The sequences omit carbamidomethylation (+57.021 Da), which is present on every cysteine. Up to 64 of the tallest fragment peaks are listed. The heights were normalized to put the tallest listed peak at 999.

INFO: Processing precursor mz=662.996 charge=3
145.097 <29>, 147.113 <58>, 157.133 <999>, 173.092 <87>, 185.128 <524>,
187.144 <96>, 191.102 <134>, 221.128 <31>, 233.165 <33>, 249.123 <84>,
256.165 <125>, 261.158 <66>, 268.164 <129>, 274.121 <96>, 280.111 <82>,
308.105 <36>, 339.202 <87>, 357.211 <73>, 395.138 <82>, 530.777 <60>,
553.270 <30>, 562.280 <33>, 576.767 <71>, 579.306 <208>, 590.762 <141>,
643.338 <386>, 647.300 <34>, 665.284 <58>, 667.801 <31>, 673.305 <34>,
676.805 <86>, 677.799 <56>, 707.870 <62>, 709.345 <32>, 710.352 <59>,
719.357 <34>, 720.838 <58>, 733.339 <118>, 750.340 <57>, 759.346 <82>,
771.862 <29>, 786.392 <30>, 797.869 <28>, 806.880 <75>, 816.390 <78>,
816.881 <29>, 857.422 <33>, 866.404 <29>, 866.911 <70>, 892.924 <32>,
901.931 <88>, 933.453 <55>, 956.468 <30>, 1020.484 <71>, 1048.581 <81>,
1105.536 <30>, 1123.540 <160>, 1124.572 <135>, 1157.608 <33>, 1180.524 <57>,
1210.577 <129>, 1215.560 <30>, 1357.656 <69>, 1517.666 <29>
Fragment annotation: 191.102 = y_2+ +TA, 1123.540 = y_10+, 562.280 = y_10++, 1210.577 = y_11+ +S, 1357.656 = y_12+ +F, 1517.666 = y_13+ +C, 759.346 = y_13++, 866.404 = y_15++ +TL, 901.931 = y_16++ +A, 185.128 = b_2+ +AI, 256.165 = b_3+ +A, 357.211 = b_4+ +T, 173.092 = y_2-H2O+, 1105.536 = y_10-H2O+, 553.270 = y_10-H2O++, 750.340 = y_13-H2O++, 806.880 = y_14-H2O++, 857.422 = y_15-H2O++, 892.924 = y_16-H2O++, 339.202 = b_4-H2O+, 816.390 = b_15-H2O++, 157.133 = a_2+, 221.128 = FT-CO internal, 233.165 = LF-CO internal, 249.123 = FT internal, 261.158 = LF internal, 274.121 = LC internal, 280.111 = CF-CO internal, 308.105 = CF internal, 395.138 = CFS internal, 673.305 = PAHETH internal
Suggested sequence: AIATLCFSPAHETHLFTA
Match probability: 90%
Calculated mass: 1985.9669 Da
Matched intensity: 59%
Bond coverage: 8 of 17
Protein match: Leucine-rich repeat and WD repeat-containing protein 1 (LRWD1, Q9UFC0)
Residues: 394-411
Order not shown by the fragments: A1-I2, P9-F16, T17-A18

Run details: Sample from Homo sapiens. Sample details: strain: K562; treatment: none (nuclear proteome); extract: nuclear extract, FASP digest; method: label-free, SAX fractionation; fraction: SAX pH 6. Tandem mass spectra were obtained by HCD.